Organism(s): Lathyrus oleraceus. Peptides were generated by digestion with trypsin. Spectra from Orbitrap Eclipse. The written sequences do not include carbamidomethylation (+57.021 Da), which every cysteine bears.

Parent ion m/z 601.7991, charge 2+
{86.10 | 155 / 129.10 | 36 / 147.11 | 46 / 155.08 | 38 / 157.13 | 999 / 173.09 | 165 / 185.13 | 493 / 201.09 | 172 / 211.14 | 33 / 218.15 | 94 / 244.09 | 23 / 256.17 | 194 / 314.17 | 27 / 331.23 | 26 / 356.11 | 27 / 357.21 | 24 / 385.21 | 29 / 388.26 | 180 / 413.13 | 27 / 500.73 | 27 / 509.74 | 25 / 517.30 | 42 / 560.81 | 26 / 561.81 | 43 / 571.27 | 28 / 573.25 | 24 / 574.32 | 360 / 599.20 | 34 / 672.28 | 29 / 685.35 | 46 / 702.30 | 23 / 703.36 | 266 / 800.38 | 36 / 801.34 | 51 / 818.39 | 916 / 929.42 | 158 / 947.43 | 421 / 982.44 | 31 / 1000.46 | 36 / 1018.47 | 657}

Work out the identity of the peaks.
y1 147.11, y2 218.15, y3 331.23, y4 388.26, y5 517.30, y6 574.32, y7 703.36, y8 818.39, y9 947.43, y10 1018.47, y10²⁺ 509.74, b2 185.13, b3 256.17, b4 385.21, y1-H2O 129.10, y7-H2O 685.35, y8-H2O 800.38, y9-H2O 929.42, y10-H2O 1000.46, y10-H2O²⁺ 500.73, a2 157.13, a4 357.21, AE-CO internal 173.09, AE internal 201.09, GEG internal 244.09, LAE internal 314.17, immonium L/I 86.10

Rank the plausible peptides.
{"ALAEN[Deamidated]EGEGLAK": "99%"}

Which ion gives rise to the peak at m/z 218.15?
Peak m/z 218.15 -> y2: the last 2 residues (AK), charge 1+.

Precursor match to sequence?
m/z (calc) = 601.7986; error = +0.8 ppm.

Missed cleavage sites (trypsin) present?
Zero.

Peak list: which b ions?
b2, b3 and b4.